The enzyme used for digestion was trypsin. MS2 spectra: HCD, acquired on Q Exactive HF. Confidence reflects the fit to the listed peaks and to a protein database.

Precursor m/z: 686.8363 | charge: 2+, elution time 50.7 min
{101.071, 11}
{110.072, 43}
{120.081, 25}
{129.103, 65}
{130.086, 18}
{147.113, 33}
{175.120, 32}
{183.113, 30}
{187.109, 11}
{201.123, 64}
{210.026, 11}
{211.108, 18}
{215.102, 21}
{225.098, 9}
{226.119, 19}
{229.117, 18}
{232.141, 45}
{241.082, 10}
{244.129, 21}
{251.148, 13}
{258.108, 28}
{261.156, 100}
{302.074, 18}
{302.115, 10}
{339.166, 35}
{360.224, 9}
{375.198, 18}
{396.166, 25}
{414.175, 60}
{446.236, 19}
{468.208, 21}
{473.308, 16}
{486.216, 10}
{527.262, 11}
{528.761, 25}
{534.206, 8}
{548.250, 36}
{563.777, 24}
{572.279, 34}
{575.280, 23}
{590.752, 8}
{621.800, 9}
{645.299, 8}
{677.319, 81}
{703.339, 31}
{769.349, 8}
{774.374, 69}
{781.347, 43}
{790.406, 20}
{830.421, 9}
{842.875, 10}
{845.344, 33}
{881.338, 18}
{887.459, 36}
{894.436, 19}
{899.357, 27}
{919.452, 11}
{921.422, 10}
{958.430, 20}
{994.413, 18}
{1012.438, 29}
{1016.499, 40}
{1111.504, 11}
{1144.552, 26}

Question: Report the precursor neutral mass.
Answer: From (m/z − 1.00728) × 2 we get 1371.658 Da.

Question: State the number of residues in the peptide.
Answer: Number of residues: 12.

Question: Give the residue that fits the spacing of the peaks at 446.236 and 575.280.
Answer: Peak-to-peak difference 129.044; matches glutamate (E), residue mass 129.043.

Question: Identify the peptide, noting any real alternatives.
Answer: EVQELAQEAAER (firm)

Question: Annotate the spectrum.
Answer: 101.071 is Q immonium, 175.120 is y1, 201.123 is a2, 211.108 is b2-18, 229.117 is b2, 339.166 is b3-18, 375.198 is y3, 446.236 is y4, 468.208 is b4-18, 486.216 is b4, 563.777 is y10-18^2, 575.280 is y5, 703.339 is y6, 774.374 is y7, 887.459 is y8, 1016.499 is y9, 1144.552 is y10